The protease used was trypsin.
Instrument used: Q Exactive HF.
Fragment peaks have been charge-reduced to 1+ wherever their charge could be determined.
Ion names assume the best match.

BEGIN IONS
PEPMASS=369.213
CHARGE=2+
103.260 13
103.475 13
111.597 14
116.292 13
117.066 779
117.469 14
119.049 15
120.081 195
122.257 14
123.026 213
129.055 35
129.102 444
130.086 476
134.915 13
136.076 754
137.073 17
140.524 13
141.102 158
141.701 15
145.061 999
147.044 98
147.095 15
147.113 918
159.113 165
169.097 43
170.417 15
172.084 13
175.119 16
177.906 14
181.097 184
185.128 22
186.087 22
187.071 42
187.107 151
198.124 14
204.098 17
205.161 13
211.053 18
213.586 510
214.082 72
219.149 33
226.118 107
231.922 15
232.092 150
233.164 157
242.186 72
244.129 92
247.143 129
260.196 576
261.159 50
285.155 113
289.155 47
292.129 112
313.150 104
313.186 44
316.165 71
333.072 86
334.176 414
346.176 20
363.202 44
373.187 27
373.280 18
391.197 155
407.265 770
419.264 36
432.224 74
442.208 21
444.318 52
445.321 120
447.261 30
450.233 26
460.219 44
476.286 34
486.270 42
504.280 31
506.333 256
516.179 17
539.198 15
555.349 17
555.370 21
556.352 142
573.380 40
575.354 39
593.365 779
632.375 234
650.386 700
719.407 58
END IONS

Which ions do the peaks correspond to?
147.113: y1 +K
260.196: y2 +I
407.265: y3 +F
506.333: y4 +V
593.365: y5 +S
650.386: y6 +G
145.061: b2 +SG
232.092: b3 +S
129.102: y1-H2O
130.086: y1-NH3
242.186: y2-H2O
575.354: y5-H2O
632.375: y6-H2O
214.082: b3-H2O
313.150: b4-H2O
460.219: b5-H2O
117.066: a2
204.098: a3
159.113: int(SV-CO)
169.097: int(SV-H2O)
187.107: int(SV)
219.149: int(VF-CO)
226.118: int(GSV-H2O)
233.164: int(FI-CO)
244.129: int(GSV)
247.143: int(VF)
261.159: int(FI)
316.165: int(SVF-H2O)
334.176: int(SVF)
391.197: int(GSVF)
447.261: int(SVFI)
120.081: imm. F

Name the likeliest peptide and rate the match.
SGSVFIK (almost certain, 99%)

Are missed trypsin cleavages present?
There are none.

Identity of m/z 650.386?
You are looking at y6 at m/z 650.386, which corresponds to the last 6 residues (GSVFIK), charge 1+.

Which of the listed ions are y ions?
y1, y2, y3, y4, y5 and y6.

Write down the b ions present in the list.
b2 and b3.